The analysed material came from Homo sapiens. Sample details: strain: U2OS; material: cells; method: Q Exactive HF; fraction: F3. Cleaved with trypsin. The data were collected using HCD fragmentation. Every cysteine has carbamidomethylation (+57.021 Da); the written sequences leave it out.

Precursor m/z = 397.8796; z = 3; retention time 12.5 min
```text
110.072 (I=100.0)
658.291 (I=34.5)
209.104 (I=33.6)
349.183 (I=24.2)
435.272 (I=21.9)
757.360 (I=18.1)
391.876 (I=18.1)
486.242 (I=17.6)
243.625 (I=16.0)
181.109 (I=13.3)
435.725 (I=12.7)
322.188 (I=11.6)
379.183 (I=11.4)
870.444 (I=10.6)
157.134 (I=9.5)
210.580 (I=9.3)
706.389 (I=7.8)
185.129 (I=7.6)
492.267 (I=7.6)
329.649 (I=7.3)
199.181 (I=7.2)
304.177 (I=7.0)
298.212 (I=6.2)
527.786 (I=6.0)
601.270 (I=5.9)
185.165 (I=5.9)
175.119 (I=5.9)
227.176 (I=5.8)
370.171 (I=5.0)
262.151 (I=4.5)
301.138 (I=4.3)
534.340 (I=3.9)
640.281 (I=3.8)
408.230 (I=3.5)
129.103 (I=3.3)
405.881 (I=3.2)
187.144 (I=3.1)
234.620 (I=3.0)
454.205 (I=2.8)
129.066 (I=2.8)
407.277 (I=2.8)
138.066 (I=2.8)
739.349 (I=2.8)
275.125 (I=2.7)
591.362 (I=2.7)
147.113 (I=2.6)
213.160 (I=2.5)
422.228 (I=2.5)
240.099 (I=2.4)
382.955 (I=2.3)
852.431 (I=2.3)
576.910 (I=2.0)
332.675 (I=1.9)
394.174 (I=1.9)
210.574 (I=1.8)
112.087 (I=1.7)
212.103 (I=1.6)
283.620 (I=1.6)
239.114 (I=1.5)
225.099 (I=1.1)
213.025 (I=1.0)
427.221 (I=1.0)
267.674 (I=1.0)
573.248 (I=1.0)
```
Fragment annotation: y1 = 175.119; y2 = 262.151; y3 = 349.183; y4 = 486.242; y4++ = 243.625; y5 = 601.270; y5++ = 301.138; y6 = 658.291; y6++ = 329.649; y7 = 757.360; y7++ = 379.183; y8 = 870.444; y8++ = 435.725; y9++ = 492.267; y10++ = 527.786; b2 = 209.104; b3 = 322.188; b4 = 435.272; b5 = 534.340; b5++ = 267.674; b6 = 591.362; b7 = 706.389; b8++ = 422.228; y4-H2O++ = 234.620; y6-H2O = 640.281; y7-H2O = 739.349; y8-H2O = 852.431; b3-H2O = 304.177; a2 = 181.109; a4 = 407.277; p-H2O+++ = 391.876; int. AI-CO = 157.134; int. AI = 185.129; int. LV-CO = 185.165; int. IL-CO = 199.181; int. LV = 213.160; int. HS = 225.099; int. IL = 227.176; int. AIL = 298.212; imm. H = 110.072; imm. R-NH3 = 112.087
Rank 1: HAILVGN(deam)HSSR [99%]
Modifications: deamidation on N7
Molecular formula: C50H82N18O16
Calculated monoisotopic mass: 1190.6156 Da
Mass error: +1.1 ppm
From protein: Sushi domain-containing protein 1 (SUSD1, Q6UWL2)
Residues: 247-257
Organism: Homo sapiens
Order not fixed by the main ion series: none